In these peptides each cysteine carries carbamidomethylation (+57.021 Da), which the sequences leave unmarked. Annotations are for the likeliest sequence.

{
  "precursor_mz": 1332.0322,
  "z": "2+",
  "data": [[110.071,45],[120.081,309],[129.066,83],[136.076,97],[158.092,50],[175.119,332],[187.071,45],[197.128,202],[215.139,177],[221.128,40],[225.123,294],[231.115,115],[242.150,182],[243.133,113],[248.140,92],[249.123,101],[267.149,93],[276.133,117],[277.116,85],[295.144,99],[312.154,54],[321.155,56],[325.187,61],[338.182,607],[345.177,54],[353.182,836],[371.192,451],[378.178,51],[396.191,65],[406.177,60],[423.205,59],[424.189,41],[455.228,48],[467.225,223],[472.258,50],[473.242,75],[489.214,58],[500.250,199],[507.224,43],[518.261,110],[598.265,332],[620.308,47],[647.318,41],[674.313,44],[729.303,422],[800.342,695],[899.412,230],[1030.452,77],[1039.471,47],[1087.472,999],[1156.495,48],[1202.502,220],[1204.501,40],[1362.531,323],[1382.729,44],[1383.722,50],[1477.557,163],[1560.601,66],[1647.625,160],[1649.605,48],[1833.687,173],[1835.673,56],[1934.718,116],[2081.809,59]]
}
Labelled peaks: y1 +R (175.12), y2 +Y (338.18), y3 +E (467.23), y4 +M (598.27), y5 +M (729.30), y6 +A (800.34), y7 +V (899.41), y8 +M (1030.45), y9 +G (1087.47), y10 +D (1202.50), y11 +C (1362.53), y12 +D (1477.56), b2 +EL (243.13), b3 +Q (371.19), b4 +F (518.26), b9 (1039.47), y1-NH3 (158.09), y2-NH3 (321.16), y13-CH4SO (1560.60), y14-CH4SO (1647.63), y16-CH4SO (1833.69), y18-CH4SO (2081.81), b2-H2O (225.12), b3-H2O (353.18), b4-H2O (500.25), b5-H2O (647.32), a2 (215.14), int(GE) (187.07), int(FT-CO) (221.13), int(MV) (231.12), int(LQ) (242.15), int(QF-CO) (248.14), int(FT) (249.12), int(FF-CO) (267.15), int(QF) (276.13), int(FF) (295.14), int(FFT-H2O) (378.18), int(FFT) (396.19), int(QFF) (423.21), imm. F (120.08), imm. Y (136.08)
Proposed peptide: ELQFFTGESM[Oxidation]DCDGMVAMMEYR, 99%
Mods: oxidation on M10 | Monoisotopic mass: 2662.0518 Da | Precursor error: -0.7 ppm | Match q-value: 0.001

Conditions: Species listed for the study: Spodoptera frugiperda and Trichoplusia ni. Experimental condition: strain: Sf21; material: cells; extract: tryptic peptides, high pH reversed-phase prefractionated; method: MaxQuant Andromeda peak list, HCD FTMS. The enzyme used for digestion was trypsin. Multiply charged fragments may be listed at their singly charged m/z, since the data were charge-deconvoluted.